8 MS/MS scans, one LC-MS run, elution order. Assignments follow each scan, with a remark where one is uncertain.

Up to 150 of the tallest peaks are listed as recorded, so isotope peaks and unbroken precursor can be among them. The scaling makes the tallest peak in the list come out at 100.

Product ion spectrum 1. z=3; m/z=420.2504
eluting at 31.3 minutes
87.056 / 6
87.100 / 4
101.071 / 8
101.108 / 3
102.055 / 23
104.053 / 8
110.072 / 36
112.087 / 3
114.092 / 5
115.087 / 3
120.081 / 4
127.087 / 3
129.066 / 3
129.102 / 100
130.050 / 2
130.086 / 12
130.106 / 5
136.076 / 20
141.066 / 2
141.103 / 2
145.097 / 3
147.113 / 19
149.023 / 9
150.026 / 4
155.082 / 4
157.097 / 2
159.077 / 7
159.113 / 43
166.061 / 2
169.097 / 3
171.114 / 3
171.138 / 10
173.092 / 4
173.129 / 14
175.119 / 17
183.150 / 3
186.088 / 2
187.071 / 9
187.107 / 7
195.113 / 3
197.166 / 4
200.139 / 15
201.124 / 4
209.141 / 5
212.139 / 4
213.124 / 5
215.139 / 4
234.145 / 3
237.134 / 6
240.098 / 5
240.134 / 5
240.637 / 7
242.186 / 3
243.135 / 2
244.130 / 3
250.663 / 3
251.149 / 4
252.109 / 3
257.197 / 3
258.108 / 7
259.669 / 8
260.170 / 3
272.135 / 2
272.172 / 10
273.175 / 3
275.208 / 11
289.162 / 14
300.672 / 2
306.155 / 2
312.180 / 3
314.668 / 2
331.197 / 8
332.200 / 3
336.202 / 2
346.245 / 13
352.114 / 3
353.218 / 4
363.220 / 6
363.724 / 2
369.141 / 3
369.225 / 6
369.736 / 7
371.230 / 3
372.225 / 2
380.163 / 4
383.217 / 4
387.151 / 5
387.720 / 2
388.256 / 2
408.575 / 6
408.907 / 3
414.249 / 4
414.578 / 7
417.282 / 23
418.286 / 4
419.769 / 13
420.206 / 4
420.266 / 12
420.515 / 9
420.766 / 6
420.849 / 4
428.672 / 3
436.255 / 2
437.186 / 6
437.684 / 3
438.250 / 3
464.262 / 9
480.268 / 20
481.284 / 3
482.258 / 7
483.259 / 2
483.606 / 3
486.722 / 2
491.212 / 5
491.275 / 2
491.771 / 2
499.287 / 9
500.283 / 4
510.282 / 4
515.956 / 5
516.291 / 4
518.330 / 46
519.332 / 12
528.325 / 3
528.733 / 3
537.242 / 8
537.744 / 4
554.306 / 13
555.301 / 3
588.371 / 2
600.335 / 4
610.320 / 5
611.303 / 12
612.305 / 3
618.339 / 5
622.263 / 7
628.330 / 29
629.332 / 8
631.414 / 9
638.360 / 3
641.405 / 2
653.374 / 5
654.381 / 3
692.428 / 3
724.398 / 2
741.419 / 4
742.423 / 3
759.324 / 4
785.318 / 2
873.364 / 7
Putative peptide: KIEQELTAAKK (almost certain)
Labelled peaks:
* 129.102 = y1-H2O
* 518.330 = y5
* 628.330 = b5
* 102.055 = immonium E
* 417.282 = y4
* 147.113 = y1
* 346.245 = y3
* 130.086 = y1-NH3
* 611.303 = b5-NH3
* 519.332 = y5 13C
* 275.208 = y2
* 499.287 = b4
* 631.414 = y6
* 259.669 = y5 2+
* 101.071 = immonium Q
* 629.332 = b5 13C
* 414.578 = prec-NH3 3+
* 482.258 = b4-NH3
* 130.106 = y1-H2O 13C
* 610.320 = b5-H2O
* 387.151 = int EQE
* 414.249 = prec-H2O 3+
* 600.335 = a5
* 418.286 = y4 13C
* 741.419 = b6
* 500.283 = y9-H2O 2+
* 353.218 = b3-H2O
* 612.305 = b5-NH3 13C
* 101.108 = a1
* 371.230 = b3
* 244.130 = int TAA
* 369.141 = int EQE-H2O
* 742.423 = b6 13C
* 257.197 = y2-H2O
* 250.663 = y5-H2O 2+
* 260.170 = y5 2+ 13C
* 242.186 = b2
* 372.225 = int TAAK
* 483.259 = b4-NH3 13C
* 314.668 = b5 2+
* 306.155 = b5-NH3 2+

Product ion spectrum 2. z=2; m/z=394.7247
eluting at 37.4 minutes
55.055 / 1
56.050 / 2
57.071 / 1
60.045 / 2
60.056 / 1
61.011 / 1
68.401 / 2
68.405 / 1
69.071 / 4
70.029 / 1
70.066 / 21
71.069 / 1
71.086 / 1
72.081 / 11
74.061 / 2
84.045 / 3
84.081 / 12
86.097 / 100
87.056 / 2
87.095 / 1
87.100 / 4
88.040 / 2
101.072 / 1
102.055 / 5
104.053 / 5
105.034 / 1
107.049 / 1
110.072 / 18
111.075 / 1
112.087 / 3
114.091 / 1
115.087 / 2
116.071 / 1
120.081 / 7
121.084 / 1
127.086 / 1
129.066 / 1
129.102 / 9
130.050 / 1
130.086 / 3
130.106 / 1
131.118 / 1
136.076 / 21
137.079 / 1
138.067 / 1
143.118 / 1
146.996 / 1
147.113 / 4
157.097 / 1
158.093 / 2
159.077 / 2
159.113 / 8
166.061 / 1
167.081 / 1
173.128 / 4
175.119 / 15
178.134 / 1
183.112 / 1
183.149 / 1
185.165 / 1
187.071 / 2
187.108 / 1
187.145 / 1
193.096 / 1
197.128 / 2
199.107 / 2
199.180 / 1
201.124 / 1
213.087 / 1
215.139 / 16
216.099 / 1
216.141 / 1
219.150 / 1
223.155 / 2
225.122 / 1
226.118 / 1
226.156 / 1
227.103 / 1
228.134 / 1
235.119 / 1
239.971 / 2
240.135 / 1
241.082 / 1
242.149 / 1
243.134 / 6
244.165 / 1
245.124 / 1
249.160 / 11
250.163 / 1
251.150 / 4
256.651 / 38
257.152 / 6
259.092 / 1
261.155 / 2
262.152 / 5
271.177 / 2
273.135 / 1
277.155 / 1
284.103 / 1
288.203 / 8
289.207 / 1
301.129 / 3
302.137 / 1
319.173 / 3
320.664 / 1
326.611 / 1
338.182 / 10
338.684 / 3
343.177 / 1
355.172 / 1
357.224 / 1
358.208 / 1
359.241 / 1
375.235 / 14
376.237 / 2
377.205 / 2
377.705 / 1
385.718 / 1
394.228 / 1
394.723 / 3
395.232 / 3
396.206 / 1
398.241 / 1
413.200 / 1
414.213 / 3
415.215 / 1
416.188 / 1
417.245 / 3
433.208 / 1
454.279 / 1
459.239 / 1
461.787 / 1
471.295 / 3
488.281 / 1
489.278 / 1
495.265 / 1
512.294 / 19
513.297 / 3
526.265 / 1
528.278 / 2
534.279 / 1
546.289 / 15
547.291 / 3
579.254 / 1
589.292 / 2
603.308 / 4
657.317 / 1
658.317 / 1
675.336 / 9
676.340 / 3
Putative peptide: WAGVLSR (less likely)
Labelled peaks:
* 86.097 = immonium L/I
* 175.119 = y1
* 375.235 = y3
* 72.081 = immonium V
* 262.152 = y2
* 87.100 = immonium L/I 13C
* 394.723 = prec 2+
* 414.213 = b4
* 112.087 = immonium R-NH3
* 158.093 = y1-NH3
* 60.045 = immonium S
* 376.237 = y3 13C
* 415.215 = b4 13C
* 385.718 = prec-H2O 2+
* 358.208 = y3-NH3
* 357.224 = y3-H2O
* 228.134 = int AGV
* 245.124 = y2-NH3
Likely also present: GRSDYDGIGSR, charge 3, m/z 394.86; its peaks: y3 319.173, b4 416.188, y5 489.278, b5 579.254

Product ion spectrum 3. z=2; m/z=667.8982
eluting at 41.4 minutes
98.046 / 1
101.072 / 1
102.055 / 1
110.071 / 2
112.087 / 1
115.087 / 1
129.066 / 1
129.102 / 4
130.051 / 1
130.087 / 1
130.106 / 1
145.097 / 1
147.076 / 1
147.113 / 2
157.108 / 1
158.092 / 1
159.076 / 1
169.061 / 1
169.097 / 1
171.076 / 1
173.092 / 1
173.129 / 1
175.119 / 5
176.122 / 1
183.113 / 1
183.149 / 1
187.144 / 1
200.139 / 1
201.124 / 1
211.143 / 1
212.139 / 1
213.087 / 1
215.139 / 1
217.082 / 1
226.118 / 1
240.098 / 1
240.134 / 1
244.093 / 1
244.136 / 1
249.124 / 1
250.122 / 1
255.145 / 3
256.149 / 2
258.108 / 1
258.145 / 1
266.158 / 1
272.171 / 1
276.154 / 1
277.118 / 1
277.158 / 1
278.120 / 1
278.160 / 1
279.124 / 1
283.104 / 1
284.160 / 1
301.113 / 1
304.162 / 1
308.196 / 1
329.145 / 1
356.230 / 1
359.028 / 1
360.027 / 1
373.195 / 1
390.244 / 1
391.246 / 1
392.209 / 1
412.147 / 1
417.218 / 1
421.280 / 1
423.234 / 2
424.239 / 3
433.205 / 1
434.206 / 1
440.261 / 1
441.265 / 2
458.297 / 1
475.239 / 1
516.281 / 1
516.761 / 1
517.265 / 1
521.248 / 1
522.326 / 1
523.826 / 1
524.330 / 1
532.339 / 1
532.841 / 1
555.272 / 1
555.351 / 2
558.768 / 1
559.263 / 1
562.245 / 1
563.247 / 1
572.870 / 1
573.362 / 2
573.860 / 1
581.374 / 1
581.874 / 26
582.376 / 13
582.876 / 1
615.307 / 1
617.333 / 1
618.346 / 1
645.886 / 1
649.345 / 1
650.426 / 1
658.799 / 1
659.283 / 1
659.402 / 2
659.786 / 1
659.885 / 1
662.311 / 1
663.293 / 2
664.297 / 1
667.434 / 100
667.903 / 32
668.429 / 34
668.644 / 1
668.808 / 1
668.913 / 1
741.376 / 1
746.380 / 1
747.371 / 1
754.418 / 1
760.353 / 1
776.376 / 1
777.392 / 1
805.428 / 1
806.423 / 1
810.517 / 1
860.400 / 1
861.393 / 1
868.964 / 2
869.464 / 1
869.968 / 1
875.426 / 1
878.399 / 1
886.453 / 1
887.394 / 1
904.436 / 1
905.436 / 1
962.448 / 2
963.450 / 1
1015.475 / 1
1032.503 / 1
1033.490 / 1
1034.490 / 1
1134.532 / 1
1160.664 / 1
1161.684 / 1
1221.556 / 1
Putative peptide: no peptide assigned
Several fragments fit a peptide of similar m/z: EGNEQLTEEER, charge 2, m/z 667.30; its peaks: y1 175.119, b3 301.113, y2 304.162, y3 433.205, y4 562.245, y5 663.293, y6 776.376, y7 904.436

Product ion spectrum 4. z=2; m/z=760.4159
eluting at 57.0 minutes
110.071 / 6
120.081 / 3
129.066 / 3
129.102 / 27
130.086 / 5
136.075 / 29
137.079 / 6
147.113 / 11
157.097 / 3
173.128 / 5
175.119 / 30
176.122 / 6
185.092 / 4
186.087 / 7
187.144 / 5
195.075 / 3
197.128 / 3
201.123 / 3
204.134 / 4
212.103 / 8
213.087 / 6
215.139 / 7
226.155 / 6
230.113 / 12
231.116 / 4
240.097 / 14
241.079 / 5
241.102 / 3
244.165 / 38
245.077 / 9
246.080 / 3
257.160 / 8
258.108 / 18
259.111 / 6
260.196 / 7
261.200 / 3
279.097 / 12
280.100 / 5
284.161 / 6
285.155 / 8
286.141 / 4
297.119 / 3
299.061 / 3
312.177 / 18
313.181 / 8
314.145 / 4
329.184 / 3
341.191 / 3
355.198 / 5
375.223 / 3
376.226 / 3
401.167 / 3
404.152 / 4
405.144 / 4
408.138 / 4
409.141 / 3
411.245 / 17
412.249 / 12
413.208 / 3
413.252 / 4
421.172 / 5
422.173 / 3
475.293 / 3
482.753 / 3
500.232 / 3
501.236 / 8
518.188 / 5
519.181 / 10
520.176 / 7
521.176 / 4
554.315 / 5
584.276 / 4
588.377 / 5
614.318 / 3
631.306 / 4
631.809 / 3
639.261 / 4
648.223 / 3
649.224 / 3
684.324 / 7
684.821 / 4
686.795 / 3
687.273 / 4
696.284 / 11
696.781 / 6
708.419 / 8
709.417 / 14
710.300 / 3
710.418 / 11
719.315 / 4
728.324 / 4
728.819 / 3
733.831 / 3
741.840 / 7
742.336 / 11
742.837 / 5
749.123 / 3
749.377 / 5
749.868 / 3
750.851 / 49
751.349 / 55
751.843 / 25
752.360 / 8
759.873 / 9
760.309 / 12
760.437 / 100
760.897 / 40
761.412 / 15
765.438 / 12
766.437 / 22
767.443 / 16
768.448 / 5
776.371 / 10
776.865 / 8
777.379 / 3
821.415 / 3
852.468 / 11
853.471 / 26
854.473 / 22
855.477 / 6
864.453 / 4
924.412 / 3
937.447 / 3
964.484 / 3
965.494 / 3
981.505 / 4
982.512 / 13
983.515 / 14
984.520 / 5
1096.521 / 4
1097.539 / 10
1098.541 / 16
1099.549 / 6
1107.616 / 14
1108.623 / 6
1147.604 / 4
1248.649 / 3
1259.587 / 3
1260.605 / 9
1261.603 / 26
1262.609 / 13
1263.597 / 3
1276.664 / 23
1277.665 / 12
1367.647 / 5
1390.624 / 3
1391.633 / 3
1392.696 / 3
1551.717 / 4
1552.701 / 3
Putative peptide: GGAVQPPRDGVLEPK (highly likely)
Labelled peaks:
* 244.165 = y2
* 129.102 = y1-H2O
* 1276.664 = b13
* 1107.616 = y10
* 1277.665 = b13 13C
* 147.113 = y1
* 257.160 = a4
* 285.155 = b4
* 186.087 = b3
* 226.155 = y2-H2O
* 1108.623 = y10 13C
* 355.198 = y3-H2O
* 130.086 = y1-NH3
* 554.315 = y10 2+
* 1147.604 = b12
* 413.208 = b5
Likely also present: QEYDESGPSIVHR, charge 2, m/z 758.85; its peaks: y1 175.119, b2 258.108, y2 312.177, y3 411.245, b3 421.172, y7 765.438, y8 852.468, y9 981.505

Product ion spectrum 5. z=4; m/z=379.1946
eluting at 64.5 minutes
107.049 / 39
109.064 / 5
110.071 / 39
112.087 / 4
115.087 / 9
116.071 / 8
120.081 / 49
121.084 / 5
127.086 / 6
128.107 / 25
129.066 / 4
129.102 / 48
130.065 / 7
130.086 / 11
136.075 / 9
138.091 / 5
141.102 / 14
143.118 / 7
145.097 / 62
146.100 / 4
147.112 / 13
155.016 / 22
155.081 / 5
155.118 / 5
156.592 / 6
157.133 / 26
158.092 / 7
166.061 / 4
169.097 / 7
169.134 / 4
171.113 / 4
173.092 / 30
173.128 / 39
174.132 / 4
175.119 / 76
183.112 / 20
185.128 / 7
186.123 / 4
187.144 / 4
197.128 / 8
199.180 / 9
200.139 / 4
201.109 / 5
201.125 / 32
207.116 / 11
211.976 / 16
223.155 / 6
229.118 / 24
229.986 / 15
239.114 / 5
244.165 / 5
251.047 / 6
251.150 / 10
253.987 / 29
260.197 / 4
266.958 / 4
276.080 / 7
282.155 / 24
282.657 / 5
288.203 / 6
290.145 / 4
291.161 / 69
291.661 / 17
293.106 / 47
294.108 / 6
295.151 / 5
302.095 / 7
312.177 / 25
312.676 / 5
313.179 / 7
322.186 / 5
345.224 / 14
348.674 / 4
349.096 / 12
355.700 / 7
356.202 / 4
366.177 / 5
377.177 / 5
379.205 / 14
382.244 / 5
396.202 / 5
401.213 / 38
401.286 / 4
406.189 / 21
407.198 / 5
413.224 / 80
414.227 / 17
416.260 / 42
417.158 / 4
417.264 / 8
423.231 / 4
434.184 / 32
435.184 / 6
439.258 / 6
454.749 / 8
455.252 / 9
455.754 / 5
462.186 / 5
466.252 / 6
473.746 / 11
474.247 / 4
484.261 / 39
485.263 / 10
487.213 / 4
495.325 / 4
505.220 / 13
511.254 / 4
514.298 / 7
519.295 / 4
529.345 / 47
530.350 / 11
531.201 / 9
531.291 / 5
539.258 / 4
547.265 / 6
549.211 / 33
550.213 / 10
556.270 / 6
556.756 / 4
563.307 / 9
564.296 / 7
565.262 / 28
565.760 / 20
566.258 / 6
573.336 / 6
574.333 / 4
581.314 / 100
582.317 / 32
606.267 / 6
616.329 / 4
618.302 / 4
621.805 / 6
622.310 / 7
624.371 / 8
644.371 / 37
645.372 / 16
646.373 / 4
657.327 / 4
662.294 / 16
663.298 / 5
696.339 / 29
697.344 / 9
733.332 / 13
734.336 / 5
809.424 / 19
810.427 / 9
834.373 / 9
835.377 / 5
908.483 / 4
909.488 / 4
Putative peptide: unidentified

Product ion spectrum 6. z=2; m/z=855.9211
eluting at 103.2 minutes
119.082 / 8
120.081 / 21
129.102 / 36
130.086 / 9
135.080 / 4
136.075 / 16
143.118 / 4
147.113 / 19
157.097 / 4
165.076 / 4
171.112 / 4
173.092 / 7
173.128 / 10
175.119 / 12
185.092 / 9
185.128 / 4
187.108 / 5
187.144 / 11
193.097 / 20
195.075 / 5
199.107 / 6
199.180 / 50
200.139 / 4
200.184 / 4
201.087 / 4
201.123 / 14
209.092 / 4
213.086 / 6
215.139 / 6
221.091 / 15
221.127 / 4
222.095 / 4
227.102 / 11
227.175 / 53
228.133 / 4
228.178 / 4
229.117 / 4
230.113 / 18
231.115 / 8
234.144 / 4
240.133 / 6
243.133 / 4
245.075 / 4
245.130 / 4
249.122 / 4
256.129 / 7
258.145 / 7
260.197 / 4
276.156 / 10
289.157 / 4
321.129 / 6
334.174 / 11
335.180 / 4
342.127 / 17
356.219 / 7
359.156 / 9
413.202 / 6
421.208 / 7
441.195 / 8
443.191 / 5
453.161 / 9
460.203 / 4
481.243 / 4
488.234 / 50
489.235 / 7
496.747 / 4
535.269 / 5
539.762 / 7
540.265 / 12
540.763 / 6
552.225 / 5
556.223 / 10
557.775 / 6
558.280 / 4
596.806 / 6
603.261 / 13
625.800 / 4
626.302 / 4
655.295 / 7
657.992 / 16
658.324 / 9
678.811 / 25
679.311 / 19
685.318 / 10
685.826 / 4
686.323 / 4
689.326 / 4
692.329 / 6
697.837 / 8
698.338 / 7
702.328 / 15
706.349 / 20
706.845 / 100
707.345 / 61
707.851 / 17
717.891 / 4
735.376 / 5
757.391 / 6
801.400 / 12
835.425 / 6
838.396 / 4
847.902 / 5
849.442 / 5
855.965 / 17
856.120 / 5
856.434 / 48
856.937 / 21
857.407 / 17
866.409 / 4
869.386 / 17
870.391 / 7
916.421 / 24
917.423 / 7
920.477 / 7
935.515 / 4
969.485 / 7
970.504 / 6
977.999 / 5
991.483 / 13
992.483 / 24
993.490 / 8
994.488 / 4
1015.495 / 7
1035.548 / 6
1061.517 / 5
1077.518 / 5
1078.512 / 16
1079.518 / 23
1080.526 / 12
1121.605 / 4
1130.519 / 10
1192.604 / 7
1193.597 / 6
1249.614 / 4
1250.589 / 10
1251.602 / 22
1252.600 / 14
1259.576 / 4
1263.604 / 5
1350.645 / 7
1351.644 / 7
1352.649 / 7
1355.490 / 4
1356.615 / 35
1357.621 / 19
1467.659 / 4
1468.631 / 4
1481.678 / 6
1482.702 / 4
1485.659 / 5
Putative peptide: no confident match
Several fragments fit a peptide of similar m/z: LLEPEDVDVVDPDEK, charge 2, m/z 856.42; its peaks: y1 147.113, b2 227.175, y2 276.156, b3 356.219, y4 488.234, y5 603.261, y6 702.328, y7 801.400, y8 916.421, y9 1015.495, y10 1130.519, y12 1356.615, y13 1485.659

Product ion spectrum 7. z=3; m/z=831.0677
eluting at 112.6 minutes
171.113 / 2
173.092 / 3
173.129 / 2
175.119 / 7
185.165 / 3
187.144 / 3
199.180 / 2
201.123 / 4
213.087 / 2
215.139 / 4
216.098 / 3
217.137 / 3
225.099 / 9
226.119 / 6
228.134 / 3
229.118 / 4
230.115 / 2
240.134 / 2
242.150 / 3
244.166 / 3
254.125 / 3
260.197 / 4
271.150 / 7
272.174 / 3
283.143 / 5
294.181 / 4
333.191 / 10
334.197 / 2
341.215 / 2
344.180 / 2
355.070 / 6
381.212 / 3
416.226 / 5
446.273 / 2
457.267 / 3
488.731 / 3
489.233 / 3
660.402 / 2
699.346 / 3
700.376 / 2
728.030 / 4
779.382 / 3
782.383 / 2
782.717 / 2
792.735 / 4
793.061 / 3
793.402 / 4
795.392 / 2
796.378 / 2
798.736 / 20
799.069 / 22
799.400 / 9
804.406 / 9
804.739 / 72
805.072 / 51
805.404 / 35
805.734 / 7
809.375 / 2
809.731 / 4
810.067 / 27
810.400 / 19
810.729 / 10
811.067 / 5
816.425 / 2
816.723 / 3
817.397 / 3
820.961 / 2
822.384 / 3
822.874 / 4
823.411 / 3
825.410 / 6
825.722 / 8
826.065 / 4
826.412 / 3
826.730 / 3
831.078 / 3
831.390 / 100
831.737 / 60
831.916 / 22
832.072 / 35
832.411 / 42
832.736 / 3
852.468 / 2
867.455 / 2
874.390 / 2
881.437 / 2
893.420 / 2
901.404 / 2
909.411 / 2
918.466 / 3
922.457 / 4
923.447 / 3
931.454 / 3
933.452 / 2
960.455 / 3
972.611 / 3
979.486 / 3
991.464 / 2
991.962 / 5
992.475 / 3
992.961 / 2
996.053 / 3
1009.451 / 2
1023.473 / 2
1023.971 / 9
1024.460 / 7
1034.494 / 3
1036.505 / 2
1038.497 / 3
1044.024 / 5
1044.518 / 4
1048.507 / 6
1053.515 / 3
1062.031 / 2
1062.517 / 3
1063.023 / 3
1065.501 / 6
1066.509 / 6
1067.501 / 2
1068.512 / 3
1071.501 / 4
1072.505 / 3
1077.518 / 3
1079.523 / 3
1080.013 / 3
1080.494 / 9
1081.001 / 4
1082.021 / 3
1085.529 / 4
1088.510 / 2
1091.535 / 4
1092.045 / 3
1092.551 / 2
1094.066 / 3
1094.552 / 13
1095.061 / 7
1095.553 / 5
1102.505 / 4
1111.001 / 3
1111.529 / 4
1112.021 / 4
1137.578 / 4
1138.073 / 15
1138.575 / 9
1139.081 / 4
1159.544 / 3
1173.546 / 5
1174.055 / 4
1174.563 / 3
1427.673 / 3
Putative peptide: no confident match

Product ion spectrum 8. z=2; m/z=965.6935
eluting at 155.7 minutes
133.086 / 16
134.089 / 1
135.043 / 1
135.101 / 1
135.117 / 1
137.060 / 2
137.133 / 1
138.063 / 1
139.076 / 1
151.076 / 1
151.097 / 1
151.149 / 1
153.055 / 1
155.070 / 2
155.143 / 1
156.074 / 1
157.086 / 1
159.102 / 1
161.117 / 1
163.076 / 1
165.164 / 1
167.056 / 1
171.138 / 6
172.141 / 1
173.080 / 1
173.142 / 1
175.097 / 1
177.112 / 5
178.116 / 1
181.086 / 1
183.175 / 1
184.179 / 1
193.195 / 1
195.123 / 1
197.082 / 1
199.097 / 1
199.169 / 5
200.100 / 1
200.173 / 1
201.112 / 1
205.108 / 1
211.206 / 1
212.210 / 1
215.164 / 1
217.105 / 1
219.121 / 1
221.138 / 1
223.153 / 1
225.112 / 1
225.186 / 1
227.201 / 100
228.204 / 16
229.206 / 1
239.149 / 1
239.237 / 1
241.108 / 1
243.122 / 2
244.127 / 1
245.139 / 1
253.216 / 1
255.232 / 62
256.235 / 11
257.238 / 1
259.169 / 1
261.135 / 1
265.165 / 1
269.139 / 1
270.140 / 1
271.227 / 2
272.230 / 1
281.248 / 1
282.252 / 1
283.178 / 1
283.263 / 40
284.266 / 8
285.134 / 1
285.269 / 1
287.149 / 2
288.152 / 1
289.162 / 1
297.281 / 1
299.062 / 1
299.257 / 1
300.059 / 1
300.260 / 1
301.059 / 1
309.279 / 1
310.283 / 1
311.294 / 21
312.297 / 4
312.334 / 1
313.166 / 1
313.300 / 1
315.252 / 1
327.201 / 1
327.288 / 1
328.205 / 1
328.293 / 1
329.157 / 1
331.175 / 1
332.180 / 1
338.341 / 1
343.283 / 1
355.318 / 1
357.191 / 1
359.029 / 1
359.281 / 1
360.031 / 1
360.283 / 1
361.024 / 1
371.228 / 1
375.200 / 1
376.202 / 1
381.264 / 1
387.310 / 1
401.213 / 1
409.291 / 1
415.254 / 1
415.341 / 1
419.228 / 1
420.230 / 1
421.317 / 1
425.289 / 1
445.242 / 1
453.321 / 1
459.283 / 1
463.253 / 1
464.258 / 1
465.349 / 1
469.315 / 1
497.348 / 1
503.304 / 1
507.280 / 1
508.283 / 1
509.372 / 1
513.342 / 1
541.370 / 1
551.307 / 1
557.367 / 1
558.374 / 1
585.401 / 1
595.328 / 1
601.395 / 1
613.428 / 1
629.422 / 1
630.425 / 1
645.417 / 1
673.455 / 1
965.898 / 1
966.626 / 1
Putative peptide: no peptide assigned

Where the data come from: Species listed for the study: Homo sapiens and Mus musculus. Digest: trypsin. Measurements were performed with Q Exactive as the instrument.